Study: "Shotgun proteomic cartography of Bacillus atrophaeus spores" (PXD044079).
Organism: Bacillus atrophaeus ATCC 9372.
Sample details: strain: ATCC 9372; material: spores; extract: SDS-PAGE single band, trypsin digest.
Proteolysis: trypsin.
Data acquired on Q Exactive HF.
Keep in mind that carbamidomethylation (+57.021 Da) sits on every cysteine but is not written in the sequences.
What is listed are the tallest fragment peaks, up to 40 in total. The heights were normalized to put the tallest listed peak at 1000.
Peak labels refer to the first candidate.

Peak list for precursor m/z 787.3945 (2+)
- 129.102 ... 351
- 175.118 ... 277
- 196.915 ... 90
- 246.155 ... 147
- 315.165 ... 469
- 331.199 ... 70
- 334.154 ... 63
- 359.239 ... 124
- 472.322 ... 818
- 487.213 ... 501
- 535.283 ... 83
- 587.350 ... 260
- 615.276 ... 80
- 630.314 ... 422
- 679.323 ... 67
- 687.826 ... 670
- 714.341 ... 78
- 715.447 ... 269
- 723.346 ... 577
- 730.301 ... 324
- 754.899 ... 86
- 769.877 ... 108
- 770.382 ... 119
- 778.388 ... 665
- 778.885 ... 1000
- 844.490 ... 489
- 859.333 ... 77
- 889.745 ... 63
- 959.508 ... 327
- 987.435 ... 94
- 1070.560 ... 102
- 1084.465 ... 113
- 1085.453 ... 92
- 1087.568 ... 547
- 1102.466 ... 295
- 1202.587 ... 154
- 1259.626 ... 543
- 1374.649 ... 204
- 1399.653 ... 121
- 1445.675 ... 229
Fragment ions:
ion	m/z
y1	175.118
y2	246.155
y3	359.239
y4	472.322
y5	587.350
y6	715.447
y7	844.490
y8	959.508
y9	1087.568
y10	1202.587
y11	1259.626
y11^2+	630.314
y12	1374.649
y12^2+	687.826
y13	1445.675
y13^2+	723.346
b3	315.165
b5	487.213
b6	615.276
b7	730.301
b8	859.333
b9	987.435
b10	1102.466
b13	1399.653
y9-NH3	1070.560
y9-H2O^2+	535.283
y12-NH3^2+	679.323
y13-H2O^2+	714.341
b10-H2O	1084.465
b10-NH3	1085.453
p-H2O^2+	778.388
p-NH3^2+	778.885
Top hit: KADGDQDEKDLLAR [0.99]
Modified residues: none
Calculated mass: 1572.7744 Da
Matched intensity: 91%
Backbone bonds with an ion: 13 of 13
Taxon: Bacillus atrophaeus
Measured neutral mass: 1572.774 Da
Stretches of unproven order: none